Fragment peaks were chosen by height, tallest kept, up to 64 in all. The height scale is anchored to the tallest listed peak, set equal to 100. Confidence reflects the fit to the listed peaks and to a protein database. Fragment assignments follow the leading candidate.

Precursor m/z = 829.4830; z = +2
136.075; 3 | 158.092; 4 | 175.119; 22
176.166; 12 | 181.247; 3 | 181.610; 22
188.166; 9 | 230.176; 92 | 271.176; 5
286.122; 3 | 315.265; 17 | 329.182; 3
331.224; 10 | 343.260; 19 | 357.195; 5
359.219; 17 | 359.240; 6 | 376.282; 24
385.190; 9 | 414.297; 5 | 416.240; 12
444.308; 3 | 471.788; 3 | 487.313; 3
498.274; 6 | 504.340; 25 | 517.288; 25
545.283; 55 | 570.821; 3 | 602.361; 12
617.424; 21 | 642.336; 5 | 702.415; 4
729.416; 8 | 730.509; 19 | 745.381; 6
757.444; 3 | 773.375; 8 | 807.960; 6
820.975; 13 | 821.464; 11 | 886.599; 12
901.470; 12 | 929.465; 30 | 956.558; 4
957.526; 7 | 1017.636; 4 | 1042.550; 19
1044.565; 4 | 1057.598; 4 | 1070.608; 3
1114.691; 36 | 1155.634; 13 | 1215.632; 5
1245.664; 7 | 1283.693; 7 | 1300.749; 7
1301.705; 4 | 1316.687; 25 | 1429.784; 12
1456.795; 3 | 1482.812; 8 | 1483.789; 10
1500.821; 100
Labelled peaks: [(175.12, "y1"), (359.24, "y3"), (602.36, "y6"), (343.26, "b1"), (414.30, "b2"), (757.44, "b6"), (158.09, "y1-NH3"), (271.18, "y2-NH3"), (315.27, "a1"), (820.98, "parent-NH3 2+")]
Possible identities:
1) (+229.16)-LATGANALDTAAAIR (0.90)
Mods: a TMT 6/10/11-plex tag on the N-terminus | Error: +9.2 ppm | Intensity explained: 12% | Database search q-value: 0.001 | Source protein: Multidrug efflux pump subunit AcrB (acrB, P31224) | Location: 293-307 | Measured neutral mass: 1656.951 Da | Order not fixed by the main ion series: T3-N6, A7-D9, T10-A12, A13-I14
Another precursor seems to contribute: (+229.16)-EGEPMGVIIQK(+229.16) (2+, m/z 829.98): y4 730.51, b5 773.38, y6 886.60, b7 929.47, y7 1017.64, b8 1042.55, y8 1114.69, b9 1155.63, b10 1283.69, y10 1300.75

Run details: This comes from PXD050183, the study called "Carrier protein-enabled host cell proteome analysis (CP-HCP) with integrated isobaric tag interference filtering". The sample was sourced from Escherichia coli. Recorded for this sample: strain: DH5-alpha; material: cell lysate digest; medium: LB broth. Digestion: trypsin. Acquired on Orbitrap Fusion with HCD.